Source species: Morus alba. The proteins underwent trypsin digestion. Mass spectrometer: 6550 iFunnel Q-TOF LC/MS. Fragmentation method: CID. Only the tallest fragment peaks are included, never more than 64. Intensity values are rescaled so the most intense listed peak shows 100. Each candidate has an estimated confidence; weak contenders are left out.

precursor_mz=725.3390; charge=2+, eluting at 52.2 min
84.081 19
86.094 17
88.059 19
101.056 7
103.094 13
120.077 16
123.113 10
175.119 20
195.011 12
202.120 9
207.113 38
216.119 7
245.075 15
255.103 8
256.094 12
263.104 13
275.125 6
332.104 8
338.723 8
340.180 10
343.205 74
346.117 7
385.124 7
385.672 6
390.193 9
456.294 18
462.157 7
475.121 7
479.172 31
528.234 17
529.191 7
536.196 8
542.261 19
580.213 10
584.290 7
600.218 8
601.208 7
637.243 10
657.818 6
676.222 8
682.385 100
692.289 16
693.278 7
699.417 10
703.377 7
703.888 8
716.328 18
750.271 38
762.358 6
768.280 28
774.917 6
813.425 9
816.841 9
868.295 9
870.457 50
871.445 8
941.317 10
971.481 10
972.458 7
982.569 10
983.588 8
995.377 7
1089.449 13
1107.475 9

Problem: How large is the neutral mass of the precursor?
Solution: 1448.663 Da, which is the difference m/z − 1.00728 multiplied by 2.

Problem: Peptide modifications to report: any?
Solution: The answer is no.

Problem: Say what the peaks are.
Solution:
175.119  y1
343.205  y3
456.294  y4
682.385  y6
813.425  y7
870.457  y8
971.481  y9
479.172  b4
580.213  b5
637.243  b6
768.280  b7
1107.475  b10
542.261  y10-NH3^2
750.271  b7-H2O
1089.449  b10-H2O
207.113  a2
716.328  precursor-H2O^2
245.075  int. DE
86.094  immonium L/I

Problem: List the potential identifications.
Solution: {"SFDETGMPEIPAR": "99%"}

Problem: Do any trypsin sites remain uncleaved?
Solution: None.

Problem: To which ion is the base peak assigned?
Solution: m/z 682.385 is due to y6, that is, the last 6 residues (PEIPAR), charge 1+.